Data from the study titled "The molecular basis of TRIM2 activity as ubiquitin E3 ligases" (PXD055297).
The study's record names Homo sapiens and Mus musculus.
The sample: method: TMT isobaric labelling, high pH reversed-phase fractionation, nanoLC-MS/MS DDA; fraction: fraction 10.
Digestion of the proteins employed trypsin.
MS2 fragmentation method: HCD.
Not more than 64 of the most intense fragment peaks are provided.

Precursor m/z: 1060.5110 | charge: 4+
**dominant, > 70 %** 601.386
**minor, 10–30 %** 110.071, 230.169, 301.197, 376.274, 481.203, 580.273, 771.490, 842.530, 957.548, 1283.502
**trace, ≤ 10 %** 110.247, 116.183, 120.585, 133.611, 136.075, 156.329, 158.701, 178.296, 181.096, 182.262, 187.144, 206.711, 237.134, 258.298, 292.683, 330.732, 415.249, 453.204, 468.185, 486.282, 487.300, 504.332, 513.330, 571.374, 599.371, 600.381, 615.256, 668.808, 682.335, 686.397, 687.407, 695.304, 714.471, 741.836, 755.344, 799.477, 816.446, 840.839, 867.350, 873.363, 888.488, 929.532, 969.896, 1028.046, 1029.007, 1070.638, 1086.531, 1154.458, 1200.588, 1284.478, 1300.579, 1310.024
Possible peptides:
1. [Acetyl]-ATEHVNGNGTEEPM[Oxidation]DTTSAVIHSENFQTLLDAGLPQK[TMT6plex] (prob. 90%)
PTMs: acetylation on the N-terminus, oxidation on M14 and a TMT 6/10/11-plex tag on K37
Formula: C177[13C]4H285N48[15N]O66S
Theoretical neutral mass: 4238.0277 Da
Mass error: -3.0 ppm
Intensity explained: 59%
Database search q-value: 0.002
Measured neutral mass: 4238.015 Da
Order taken from the database: A1-H4, N6-L29
Peak annotations:
m/z 376.274: y1 +K[TMT6plex]
m/z 504.332: y2 +Q
m/z 601.386: y3 +P
m/z 301.197: y3²⁺
m/z 714.471: y4 +L
m/z 771.490: y5 +G
m/z 842.530: y6 +A
m/z 957.548: y7 +D
m/z 1070.638: y8 +L
m/z 481.203: b4
m/z 580.273: b5 +V
m/z 292.683: y3-NH3²⁺
m/z 237.134: HV internal
m/z 468.185: HSEN internal
m/z 110.071: immonium H
m/z 230.169: whole tag